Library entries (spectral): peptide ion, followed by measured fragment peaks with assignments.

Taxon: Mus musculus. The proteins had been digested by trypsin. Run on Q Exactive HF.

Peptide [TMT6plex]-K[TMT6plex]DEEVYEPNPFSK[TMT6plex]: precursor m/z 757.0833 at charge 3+
110.072 17
120.081 8 immonium F
136.076 26 immonium Y
167.082 11
173.150 8
184.108 11 internal PN-CO
188.160 10
212.103 33 internal PN
217.134 16
230.170 97 intact tag
351.731 29 b2 2+
376.276 60 y1
416.252 18 b3 2+
445.261 10
463.308 63 y2
466.777 41
480.774 100 b4 2+
516.311 33
530.309 47 b5 2+
588.357 21
597.843 21
610.379 31 y3
611.841 31 b6 2+
662.367 8
676.362 26 b7 2+
702.456 15 b2
707.357 27
707.430 82 y4
778.391 8
806.467 12
821.473 10 y5
831.498 8 b3
918.526 22 y6
932.548 13 a4
960.542 35 b4
1031.616 10 a5
1059.614 21 b5
1194.693 8
1222.674 8 b6
1351.722 10 b7
Posterior probability: 0.99

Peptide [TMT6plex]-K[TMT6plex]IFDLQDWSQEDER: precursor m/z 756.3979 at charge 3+
101.072 10 immonium Q
102.056 12 immonium E
110.072 28
120.081 23 immonium F
136.076 23
158.093 7 y1-NH3
159.092 12 immonium W
175.119 29 y1
176.160 7
188.160 6
227.103 6
230.170 100 intact tag
273.213 6
280.220 7
294.218 6 b1 2+
301.207 6
301.244 11
304.162 44 y2
310.139 7
329.239 20
336.762 8
345.197 14
350.760 7 b2 2+
376.276 45
428.308 10
472.795 7
481.808 46 b4 2+
527.227 6
539.340 11
540.333 6
557.351 9
626.258 11
626.372 45
654.366 11
659.894 19 b7 2+
729.419 9
763.322 7 y6
773.328 10
949.401 13 y7
962.608 10 b4
Posterior probability: 0.99

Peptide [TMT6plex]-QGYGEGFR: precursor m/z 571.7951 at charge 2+
102.056 27 immonium E
112.087 17 immonium R-NH3
116.071 13
120.081 55 immonium F
136.076 18 immonium Y
158.093 34 y1-NH3
175.119 60 y1
187.072 17
230.170 100 intact tag
277.150 20
311.661 33
320.666 43
330.234 24 a1
347.199 14
356.205 25
358.230 27 b1
361.195 15
367.230 36
376.276 21
379.209 39 y3
415.250 23 b2
473.329 35
553.293 42
568.305 16
578.313 20 b3
622.315 31
635.336 27 b4
640.328 54
696.363 18
711.402 21
736.383 15 a5
739.395 26
764.377 18 b5
785.359 18 y7
810.434 33
821.400 25 b6
939.474 15
984.456 18
985.450 30
988.468 22
Posterior probability: 0.99

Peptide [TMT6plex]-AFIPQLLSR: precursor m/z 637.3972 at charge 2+
110.072 7
112.088 8 immonium R-NH3
115.087 18
120.081 36 immonium F
158.093 10 y1-NH3
159.092 6
175.119 42 y1
176.160 6
183.149 7
188.160 12
226.119 53 internal PQ
230.170 100 intact tag
245.125 15 y2-NH3
262.151 6 y2
273.213 19 a1
301.208 42 b1
315.260 7
339.203 41 internal IPQ
343.255 10
376.276 17
420.282 17 a2
448.276 64 b2
452.287 13 internal IPQL
473.329 12
499.345 17
520.330 8
533.366 17 a3
561.361 94 b3
617.383 12
696.407 13 y6-NH3
713.432 38 y6
716.440 6
758.478 7 a5
786.473 31 b5
826.515 9 y7
899.556 7 b6
973.584 14 y8
1044.620 10
1115.658 22
1116.659 47
Posterior probability: 0.99